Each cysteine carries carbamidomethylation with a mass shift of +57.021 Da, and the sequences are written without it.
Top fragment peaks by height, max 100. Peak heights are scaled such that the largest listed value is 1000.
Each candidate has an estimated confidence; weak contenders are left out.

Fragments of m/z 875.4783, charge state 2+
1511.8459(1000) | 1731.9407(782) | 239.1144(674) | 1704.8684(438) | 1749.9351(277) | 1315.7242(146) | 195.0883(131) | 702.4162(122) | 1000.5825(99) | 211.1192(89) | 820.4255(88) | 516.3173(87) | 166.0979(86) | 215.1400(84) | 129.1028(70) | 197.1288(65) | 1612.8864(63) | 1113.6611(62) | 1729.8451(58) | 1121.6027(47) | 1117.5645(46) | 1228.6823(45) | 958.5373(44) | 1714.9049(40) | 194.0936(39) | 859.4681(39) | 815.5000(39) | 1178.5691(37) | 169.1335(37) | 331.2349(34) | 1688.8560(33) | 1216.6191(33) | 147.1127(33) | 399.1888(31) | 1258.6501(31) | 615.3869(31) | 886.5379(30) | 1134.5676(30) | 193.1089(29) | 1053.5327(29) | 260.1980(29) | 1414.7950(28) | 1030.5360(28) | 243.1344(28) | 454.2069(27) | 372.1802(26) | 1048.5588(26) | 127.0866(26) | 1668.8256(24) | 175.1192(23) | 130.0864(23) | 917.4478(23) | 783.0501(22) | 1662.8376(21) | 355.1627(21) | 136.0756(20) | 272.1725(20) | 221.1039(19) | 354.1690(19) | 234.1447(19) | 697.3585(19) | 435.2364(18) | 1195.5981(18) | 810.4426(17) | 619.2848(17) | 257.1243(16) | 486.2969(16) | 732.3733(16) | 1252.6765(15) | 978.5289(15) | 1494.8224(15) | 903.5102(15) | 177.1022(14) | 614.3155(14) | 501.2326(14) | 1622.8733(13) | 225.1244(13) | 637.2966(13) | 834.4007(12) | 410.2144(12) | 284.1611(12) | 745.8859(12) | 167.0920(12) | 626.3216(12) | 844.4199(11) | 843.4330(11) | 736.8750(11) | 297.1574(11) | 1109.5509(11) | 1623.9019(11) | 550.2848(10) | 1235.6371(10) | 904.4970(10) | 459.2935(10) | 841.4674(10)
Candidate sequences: {"HTPVSDINALSVGQALK": "99%"}
Elemental formula: C76H128N22O25; Precursor mass error: -0.0 ppm; Share of listed intensity explained: 51%; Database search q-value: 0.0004; Protein: RNA chaperone ProQ (proQ, A0A156U8I3); Organism: Enterobacter cloacae
Peak assignments: y15 = 1511.8459, b2 = 239.1144, y13 = 1315.7242, y7 = 702.4162, y10 = 1000.5825, a2 = 211.1192, y5 = 516.3173, y1-H2O = 129.1028, int PV = 197.1288, y16 = 1612.8864, y11 = 1113.6611, b11-H2O = 1117.5645, y12 = 1228.6823, y8 = 815.5000, int PV-CO = 169.1335, y3 = 331.2349, y1 = 147.1127, int PVSD = 399.1888, y6 = 615.3869, y9 = 886.5379, y2 = 260.1980, y14 = 1414.7950, b10-H2O = 1030.5360, y1-NH3 = 130.0864, b9-H2O = 917.4478, b2-H2O = 221.1039, b4 = 435.2364, b6-H2O = 619.2848, int GQA = 257.1243, b7-H2O = 732.3733, y15-NH3 = 1494.8224, b6 = 637.2966, int PVS = 284.1611, b15++ = 745.8859, b15-H2O++ = 736.8750, y4 = 459.2935

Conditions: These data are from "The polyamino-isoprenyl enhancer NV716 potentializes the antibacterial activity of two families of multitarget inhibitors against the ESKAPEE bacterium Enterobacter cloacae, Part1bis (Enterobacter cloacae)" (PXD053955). organism=Enterobacter cloacae. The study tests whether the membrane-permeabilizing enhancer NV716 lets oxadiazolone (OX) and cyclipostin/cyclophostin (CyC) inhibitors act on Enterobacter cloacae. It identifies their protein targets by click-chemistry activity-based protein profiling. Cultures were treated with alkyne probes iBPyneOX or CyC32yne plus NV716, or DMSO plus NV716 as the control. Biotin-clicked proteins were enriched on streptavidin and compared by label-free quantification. The sample: strain: ATCC 23355; material: cell lysate; extract: streptavidin enrichment of click-labelled proteins. Peptides were produced with trypsin as the protease. Mass spectrometer used: Q Exactive Plus. Fragments with a clear isotope pattern were recalculated as singly charged ions.